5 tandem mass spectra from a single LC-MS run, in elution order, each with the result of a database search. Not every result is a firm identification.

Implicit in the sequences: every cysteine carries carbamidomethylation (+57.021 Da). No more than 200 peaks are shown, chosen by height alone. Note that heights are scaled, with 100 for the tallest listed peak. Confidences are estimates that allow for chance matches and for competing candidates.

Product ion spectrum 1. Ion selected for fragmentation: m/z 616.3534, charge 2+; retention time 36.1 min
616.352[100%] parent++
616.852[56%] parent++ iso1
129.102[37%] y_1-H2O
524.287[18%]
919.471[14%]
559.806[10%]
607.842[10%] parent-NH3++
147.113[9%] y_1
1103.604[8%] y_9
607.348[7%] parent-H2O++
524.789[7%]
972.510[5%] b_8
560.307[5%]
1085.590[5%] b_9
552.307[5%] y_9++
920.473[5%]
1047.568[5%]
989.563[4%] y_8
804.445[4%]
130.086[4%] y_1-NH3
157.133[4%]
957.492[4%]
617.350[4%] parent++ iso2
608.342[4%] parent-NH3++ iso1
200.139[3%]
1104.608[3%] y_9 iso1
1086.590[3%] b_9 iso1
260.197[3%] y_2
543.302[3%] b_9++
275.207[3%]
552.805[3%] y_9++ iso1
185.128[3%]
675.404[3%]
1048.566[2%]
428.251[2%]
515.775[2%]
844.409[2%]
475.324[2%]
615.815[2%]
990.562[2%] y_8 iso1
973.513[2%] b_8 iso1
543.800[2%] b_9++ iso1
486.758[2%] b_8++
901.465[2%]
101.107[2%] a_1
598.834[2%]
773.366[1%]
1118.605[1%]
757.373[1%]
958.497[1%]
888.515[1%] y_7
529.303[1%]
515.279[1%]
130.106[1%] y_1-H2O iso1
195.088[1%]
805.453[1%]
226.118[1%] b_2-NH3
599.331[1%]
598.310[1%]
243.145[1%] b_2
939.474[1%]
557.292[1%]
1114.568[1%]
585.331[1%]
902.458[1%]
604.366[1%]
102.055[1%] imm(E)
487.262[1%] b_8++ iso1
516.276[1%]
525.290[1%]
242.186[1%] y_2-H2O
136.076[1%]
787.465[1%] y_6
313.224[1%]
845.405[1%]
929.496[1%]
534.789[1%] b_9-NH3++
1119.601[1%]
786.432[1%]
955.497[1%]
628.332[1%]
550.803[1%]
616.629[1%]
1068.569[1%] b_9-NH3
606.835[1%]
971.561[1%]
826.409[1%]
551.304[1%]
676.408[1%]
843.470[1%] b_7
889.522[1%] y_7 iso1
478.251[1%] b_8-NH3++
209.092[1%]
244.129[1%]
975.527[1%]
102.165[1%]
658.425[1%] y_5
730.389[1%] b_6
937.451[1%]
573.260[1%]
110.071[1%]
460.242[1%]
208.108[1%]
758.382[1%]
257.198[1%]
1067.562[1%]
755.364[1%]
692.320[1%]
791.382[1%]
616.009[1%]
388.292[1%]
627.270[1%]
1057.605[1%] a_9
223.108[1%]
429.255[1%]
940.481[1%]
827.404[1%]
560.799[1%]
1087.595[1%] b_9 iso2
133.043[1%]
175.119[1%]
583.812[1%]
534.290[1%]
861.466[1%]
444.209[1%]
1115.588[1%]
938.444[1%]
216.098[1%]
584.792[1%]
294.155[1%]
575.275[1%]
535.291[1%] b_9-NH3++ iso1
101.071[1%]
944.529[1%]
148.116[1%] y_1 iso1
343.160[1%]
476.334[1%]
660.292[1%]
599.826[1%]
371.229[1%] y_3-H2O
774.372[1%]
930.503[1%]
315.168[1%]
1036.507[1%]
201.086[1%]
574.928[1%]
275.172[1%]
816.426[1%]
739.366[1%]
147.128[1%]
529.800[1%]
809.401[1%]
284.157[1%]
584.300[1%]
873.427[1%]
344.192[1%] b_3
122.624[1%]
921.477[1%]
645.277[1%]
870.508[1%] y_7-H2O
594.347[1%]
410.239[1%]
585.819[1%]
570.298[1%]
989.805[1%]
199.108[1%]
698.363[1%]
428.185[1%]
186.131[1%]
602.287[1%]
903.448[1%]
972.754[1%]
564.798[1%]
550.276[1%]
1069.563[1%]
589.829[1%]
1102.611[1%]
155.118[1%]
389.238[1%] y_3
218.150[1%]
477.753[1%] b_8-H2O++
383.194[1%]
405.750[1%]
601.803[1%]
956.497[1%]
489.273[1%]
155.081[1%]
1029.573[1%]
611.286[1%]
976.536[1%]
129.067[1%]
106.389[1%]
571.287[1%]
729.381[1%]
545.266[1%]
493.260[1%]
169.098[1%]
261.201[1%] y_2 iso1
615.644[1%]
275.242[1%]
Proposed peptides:
  KNTTERLELK (prob. 0.99)

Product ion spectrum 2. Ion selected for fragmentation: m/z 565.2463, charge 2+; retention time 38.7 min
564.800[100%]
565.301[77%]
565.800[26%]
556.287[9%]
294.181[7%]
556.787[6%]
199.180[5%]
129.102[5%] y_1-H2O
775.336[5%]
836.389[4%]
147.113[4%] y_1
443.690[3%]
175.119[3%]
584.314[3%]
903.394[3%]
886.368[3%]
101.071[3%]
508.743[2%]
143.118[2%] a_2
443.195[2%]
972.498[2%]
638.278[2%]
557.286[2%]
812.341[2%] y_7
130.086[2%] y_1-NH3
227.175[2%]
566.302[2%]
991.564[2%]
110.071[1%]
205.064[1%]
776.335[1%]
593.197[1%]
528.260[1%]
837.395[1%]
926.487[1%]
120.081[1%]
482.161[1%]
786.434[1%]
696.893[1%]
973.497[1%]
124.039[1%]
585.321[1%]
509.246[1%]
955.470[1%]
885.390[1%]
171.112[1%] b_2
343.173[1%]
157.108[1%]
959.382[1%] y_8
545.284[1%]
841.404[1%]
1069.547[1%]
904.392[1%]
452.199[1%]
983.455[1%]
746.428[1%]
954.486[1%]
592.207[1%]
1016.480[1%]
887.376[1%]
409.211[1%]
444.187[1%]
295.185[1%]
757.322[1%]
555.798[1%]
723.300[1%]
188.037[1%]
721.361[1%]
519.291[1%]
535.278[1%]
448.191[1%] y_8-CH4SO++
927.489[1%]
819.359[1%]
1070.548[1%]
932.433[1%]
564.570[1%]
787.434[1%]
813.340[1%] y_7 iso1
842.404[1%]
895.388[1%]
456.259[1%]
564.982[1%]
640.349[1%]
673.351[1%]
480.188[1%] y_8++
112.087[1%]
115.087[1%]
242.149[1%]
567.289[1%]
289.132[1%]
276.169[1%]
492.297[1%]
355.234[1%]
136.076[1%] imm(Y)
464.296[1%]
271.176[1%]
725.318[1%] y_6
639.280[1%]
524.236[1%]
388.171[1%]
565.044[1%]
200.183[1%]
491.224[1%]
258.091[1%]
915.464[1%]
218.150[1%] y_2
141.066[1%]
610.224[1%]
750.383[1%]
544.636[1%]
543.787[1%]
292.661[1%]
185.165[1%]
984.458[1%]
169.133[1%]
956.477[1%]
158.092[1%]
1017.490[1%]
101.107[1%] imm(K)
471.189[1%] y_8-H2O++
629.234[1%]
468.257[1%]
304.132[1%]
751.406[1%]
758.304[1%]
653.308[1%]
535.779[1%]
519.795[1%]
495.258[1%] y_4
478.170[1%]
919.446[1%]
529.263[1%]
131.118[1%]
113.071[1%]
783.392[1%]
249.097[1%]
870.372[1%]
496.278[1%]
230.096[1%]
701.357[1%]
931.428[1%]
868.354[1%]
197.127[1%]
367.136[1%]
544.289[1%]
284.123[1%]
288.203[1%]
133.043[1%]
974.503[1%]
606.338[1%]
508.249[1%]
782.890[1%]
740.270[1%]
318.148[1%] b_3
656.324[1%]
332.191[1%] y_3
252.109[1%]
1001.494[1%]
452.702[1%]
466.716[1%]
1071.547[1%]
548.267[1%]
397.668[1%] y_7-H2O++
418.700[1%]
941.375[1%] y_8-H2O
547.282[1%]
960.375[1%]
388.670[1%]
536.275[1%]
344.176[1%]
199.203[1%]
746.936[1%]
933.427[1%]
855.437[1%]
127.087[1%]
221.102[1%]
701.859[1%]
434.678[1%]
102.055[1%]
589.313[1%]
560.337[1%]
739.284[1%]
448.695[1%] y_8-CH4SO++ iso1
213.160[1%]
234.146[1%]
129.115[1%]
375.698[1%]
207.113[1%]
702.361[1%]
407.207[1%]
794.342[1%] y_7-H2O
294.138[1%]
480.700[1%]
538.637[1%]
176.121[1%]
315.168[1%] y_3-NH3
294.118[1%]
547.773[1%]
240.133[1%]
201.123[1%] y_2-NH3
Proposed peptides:
  GLM[Oxidation]SDDYNAK (prob. 0.90)
Likely co-fragmented peptide: LLQHNDDFK, 2+, precursor 565.29. Ions: 227.18 b_2, 294.18 y_2, 355.23 b_3, 524.24 y_4, 606.34 b_5, 638.28 y_5, 721.36 b_6, 775.34 y_6, 836.39 b_7, 903.39 y_7, 983.46 b_8, 1016.48 y_8

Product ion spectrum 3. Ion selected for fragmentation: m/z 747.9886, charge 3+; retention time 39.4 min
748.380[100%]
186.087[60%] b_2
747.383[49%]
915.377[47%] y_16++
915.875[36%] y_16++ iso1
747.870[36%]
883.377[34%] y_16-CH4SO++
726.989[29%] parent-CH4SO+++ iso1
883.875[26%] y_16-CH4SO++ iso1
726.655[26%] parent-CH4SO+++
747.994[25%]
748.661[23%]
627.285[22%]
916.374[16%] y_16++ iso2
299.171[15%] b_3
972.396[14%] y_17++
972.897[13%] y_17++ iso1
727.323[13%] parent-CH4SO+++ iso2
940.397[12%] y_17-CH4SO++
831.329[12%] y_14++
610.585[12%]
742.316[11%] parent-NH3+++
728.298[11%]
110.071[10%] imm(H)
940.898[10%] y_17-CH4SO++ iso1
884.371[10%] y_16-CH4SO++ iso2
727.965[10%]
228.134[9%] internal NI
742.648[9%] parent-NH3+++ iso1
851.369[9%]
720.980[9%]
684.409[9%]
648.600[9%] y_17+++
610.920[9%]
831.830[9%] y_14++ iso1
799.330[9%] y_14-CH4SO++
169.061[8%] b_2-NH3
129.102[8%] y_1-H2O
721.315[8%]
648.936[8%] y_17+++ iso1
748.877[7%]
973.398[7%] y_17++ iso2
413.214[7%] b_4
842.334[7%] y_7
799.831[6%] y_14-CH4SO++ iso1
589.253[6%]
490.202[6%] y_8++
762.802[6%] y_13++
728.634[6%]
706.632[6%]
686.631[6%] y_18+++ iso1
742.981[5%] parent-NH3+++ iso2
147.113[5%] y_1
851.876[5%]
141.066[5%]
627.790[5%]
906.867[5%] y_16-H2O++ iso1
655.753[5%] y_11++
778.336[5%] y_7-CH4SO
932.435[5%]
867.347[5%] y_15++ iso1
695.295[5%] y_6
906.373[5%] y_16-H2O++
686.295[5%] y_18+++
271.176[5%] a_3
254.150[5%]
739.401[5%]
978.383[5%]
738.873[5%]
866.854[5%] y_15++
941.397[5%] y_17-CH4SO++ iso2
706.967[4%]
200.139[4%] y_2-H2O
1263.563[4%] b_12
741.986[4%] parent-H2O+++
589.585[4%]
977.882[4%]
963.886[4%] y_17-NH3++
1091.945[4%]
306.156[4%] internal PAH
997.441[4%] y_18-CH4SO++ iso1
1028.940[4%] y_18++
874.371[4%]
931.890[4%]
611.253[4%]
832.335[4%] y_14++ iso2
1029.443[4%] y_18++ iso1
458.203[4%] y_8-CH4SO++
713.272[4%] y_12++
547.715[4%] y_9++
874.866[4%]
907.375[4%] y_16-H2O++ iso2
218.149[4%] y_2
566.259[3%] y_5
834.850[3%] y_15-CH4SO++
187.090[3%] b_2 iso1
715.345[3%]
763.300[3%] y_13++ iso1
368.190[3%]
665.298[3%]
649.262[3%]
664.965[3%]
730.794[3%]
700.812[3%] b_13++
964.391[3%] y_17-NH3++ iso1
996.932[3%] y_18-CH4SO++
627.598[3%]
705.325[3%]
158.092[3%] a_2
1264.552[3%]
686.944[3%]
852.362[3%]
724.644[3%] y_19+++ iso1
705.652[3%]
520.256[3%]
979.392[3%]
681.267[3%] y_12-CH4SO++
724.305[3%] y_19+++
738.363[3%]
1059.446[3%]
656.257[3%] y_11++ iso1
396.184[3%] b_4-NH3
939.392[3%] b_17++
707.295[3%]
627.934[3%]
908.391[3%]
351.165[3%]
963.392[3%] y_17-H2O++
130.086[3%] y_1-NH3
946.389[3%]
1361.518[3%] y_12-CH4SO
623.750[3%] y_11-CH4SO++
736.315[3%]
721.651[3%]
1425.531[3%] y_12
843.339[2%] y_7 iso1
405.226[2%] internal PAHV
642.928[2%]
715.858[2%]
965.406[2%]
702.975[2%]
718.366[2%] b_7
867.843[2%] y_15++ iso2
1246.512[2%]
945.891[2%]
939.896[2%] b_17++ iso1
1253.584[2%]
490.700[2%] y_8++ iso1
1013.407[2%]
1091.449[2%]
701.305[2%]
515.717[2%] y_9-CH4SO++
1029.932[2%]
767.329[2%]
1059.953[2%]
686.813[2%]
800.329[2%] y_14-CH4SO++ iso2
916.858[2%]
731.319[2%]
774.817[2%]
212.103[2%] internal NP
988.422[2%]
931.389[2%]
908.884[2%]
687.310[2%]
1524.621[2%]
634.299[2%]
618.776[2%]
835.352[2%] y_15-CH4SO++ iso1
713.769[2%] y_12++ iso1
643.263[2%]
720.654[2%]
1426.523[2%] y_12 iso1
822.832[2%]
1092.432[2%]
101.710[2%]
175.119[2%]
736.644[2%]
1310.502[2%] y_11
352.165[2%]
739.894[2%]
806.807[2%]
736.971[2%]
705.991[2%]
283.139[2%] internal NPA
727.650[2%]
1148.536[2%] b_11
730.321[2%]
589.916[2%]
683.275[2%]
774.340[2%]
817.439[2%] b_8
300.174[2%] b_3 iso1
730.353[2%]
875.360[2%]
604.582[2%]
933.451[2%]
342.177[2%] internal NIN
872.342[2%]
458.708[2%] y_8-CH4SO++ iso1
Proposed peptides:
  ANINPAHVDSEDHM[Oxidation]ESNM[Oxidation]AK (prob. 0.99)

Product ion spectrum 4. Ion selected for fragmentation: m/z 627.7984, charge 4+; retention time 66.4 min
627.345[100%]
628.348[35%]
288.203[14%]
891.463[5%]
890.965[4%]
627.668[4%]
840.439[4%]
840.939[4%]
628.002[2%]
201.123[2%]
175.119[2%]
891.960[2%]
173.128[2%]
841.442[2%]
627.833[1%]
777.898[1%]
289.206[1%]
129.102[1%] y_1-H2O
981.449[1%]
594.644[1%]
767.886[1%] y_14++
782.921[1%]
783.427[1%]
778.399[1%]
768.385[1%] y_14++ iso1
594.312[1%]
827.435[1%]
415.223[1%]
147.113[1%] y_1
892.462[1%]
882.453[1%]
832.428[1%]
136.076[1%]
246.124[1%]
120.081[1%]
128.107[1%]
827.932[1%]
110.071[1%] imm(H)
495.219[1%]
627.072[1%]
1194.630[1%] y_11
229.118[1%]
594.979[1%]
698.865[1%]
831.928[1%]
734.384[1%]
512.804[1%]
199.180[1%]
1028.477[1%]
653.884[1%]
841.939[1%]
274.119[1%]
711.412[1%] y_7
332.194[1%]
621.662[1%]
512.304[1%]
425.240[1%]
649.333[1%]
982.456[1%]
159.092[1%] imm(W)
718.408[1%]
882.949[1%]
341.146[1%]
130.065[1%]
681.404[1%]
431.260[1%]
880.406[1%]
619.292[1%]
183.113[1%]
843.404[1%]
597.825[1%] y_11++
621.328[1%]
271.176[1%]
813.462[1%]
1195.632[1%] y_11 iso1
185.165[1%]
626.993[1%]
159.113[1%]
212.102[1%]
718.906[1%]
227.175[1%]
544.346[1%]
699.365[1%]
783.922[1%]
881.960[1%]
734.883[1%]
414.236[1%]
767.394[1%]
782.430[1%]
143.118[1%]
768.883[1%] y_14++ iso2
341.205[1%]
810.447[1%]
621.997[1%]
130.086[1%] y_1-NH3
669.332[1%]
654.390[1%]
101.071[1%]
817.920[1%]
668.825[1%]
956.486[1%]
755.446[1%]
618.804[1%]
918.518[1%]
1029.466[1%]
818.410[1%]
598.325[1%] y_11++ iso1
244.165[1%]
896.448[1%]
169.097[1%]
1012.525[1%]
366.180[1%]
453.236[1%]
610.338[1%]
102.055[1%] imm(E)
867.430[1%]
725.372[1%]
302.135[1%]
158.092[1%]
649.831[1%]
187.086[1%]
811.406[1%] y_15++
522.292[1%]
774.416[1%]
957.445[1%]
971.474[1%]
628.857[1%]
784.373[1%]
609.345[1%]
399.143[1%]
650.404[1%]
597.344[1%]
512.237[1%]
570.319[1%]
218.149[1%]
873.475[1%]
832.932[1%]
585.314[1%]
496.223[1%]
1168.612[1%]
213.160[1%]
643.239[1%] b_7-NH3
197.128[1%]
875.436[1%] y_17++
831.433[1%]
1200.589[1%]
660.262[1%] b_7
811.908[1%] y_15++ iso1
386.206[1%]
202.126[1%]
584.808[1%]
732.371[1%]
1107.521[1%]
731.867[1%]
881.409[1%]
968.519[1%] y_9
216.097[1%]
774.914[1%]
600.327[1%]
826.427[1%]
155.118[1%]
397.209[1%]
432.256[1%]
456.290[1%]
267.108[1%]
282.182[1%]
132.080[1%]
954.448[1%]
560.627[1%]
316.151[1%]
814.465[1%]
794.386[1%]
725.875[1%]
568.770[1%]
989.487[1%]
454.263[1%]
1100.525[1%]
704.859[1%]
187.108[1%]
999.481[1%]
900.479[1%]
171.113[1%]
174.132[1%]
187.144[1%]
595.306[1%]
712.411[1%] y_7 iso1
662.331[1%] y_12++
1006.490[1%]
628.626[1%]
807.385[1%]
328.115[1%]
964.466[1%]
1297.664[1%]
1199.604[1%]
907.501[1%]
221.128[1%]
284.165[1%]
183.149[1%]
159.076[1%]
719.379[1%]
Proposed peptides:
  SGNDNTAVGASPNEPEWAGSLVAHK (prob. 0.60)
  other (prob. 0.40)
Likely co-fragmented peptide: VTDEEIRQVEHLVNAK, 3+, precursor 627.34. Ions: 201.12 b_2, 218.15 y_2, 316.15 b_3, 332.19 y_3, 431.26 y_4, 544.35 y_5, 681.40 y_6, 810.45 y_7

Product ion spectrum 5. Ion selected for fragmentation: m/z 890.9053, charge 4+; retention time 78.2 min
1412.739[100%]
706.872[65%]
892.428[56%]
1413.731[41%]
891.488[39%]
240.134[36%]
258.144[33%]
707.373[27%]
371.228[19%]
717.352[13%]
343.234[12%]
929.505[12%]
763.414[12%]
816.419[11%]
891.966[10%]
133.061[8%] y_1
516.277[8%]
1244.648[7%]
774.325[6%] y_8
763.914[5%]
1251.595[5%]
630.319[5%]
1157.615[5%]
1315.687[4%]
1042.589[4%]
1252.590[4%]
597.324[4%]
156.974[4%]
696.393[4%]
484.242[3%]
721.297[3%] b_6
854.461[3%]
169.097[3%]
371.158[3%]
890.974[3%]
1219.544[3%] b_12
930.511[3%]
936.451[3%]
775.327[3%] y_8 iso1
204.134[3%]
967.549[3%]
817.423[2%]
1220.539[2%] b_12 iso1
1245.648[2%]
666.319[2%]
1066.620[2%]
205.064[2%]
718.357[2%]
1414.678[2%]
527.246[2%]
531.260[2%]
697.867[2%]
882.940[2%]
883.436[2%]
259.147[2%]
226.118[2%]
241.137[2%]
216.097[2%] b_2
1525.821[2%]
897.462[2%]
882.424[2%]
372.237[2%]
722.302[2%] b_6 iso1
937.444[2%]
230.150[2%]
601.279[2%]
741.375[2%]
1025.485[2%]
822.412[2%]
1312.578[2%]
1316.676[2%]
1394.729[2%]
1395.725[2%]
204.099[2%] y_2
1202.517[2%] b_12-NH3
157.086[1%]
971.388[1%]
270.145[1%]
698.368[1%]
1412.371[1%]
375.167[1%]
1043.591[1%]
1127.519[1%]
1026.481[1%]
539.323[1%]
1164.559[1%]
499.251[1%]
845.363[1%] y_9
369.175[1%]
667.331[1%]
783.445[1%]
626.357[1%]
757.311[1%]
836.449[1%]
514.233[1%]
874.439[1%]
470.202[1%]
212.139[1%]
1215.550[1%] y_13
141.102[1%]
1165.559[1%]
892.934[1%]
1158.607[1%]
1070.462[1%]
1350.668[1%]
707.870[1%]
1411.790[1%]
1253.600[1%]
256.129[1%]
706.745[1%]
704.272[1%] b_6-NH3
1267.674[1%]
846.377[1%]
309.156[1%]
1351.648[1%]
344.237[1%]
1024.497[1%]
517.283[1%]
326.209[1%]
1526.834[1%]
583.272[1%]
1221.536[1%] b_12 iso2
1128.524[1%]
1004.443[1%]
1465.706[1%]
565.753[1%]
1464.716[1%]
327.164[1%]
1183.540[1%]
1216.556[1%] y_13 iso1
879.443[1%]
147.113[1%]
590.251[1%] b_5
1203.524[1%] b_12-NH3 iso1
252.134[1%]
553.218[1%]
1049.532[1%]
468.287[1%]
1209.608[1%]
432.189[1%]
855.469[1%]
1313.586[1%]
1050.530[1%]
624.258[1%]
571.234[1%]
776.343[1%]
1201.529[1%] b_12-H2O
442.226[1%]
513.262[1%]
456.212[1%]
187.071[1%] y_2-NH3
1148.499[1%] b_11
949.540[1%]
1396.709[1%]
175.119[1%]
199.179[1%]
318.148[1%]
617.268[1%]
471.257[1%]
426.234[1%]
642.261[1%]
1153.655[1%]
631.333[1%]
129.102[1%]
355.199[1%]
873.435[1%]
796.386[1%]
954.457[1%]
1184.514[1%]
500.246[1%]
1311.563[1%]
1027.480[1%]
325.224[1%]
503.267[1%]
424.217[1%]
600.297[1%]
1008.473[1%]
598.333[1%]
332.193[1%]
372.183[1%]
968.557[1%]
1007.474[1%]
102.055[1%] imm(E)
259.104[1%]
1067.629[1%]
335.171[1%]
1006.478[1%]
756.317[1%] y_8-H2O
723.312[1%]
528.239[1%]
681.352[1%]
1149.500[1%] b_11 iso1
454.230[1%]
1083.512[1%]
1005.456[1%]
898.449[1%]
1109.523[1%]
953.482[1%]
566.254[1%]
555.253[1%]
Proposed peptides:
  TNPYNMPTGTAAPQTEAPATTETPATTAPAAEDSAN (prob. 0.60)
  other (prob. 0.40)
Likely co-fragmented peptide: GM[Oxidation]LNVSDLNGVNTFER, 2+, precursor 891.43. Ions: 175.12 y_1, 205.06 b_2, 318.15 b_3, 432.19 b_4, 531.26 b_5, 666.32 y_5, 822.41 y_7, 936.45 y_8, 1049.53 y_9, 1164.56 y_10, 1251.60 y_11, 1350.67 y_12, 1464.72 y_13

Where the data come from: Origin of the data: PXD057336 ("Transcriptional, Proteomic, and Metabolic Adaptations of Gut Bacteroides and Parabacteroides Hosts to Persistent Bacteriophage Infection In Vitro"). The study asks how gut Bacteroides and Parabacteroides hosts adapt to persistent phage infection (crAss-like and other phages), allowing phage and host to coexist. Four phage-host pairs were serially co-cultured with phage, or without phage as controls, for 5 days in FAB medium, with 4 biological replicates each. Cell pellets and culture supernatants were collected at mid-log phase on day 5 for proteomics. The digest was prepared with trypsin. Fragmentation was carried out by HCD, with Orbitrap Exploris 480 as the instrument.